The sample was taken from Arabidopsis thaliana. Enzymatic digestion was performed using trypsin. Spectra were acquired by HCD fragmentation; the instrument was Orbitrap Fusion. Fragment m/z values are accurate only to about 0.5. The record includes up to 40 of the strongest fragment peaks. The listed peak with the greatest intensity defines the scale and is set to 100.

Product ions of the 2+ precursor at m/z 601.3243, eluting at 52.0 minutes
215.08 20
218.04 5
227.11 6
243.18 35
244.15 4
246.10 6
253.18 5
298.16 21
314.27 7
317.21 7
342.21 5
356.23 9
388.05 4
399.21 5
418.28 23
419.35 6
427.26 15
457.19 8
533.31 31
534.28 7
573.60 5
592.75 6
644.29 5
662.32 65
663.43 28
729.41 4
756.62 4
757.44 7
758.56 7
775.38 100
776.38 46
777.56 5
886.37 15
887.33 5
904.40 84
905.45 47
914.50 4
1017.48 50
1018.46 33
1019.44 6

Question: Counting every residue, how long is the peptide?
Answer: Residues: 11.

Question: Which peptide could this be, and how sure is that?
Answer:
1) ALLELEDTAAR (near certain, 99%)

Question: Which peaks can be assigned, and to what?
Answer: 246.10 is y2 | 298.16 is b3 | 317.21 is y3 | 399.21 is a4 | 418.28 is y4 | 419.35 is y4 iso1 | 427.26 is b4 | 533.31 is y5 | 534.28 is y5 iso1 | 644.29 is y6-H2O | 662.32 is y6 | 663.43 is y6 iso1 | 757.44 is y7-H2O | 775.38 is y7 | 776.38 is y7 iso1 | 886.37 is y8-H2O | 904.40 is y8 | 905.45 is y8 iso1 | 1017.48 is y9 | 1018.46 is y9 iso1

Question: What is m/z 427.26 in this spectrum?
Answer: The peak at m/z 427.26 comes from b4, that is, the first 4 residues (ALLE), charge 1+.

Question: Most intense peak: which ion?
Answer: At m/z 775.38: y7, corresponding to the last 7 residues (LEDTAAR), charge 1+.

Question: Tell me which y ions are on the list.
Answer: y2, y3, y4, y5, y6, y7, y8 and y9.

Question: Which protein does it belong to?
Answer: (thale cress) hypothetical protein (At1g75460, A0A178W5M9), residues 239 to 249 (other genes whose proteins hold it: 2).